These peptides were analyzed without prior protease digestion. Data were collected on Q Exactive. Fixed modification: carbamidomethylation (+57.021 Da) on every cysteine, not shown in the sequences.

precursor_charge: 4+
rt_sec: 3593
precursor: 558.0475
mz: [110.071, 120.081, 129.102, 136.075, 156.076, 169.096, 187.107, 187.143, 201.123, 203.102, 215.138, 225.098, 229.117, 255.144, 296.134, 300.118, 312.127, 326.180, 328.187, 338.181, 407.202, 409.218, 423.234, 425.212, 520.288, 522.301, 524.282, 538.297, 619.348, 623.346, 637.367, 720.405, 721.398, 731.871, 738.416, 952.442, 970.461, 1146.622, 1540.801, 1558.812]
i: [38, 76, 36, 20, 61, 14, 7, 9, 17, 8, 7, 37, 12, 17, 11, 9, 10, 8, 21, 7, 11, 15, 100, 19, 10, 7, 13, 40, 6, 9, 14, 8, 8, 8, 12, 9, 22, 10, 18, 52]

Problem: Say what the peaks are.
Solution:
m/z 156.076: y1 +H
m/z 255.144: y2 +V
m/z 326.180: y3 +A
m/z 423.234: y4 +P
m/z 524.282: y5 +T
m/z 970.461: y9
m/z 225.098: b2 +SH
m/z 312.127: b3 +S
m/z 425.212: b4 +L
m/z 538.297: b5 +L
m/z 637.367: b6 +V
m/z 738.416: b7 +T
m/z 1146.622: b11
m/z 1558.812: b15
m/z 952.442: y9-H2O
m/z 407.202: b4-H2O
m/z 619.348: b6-H2O
m/z 720.405: b7-H2O
m/z 1540.801: b15-H2O
m/z 169.096: int. PA
m/z 187.143: int. TL-CO
m/z 201.123: int. SL
m/z 215.138: int. TL
m/z 296.134: int. ASH
m/z 300.118: int. PSD
m/z 338.181: int. HSL
m/z 409.218: int. LASH
m/z 110.071: H immonium
m/z 120.081: F immonium

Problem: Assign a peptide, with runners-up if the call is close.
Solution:
* SHSLLVTLASHLPSDFTPAVH: 0.99

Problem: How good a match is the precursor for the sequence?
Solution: Computed m/z 558.0470, giving +0.9 ppm error.

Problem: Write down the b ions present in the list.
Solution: b2, b3, b4, b5, b6, b7, b11 and b15.

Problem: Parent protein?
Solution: Hemoglobin subunit alpha (HBA, P01966, Bos taurus), residues 103 to 123.

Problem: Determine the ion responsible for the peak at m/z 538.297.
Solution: The annotation at m/z 538.297 is b5, which stands for the first 5 residues (SHSLL), charge 1+.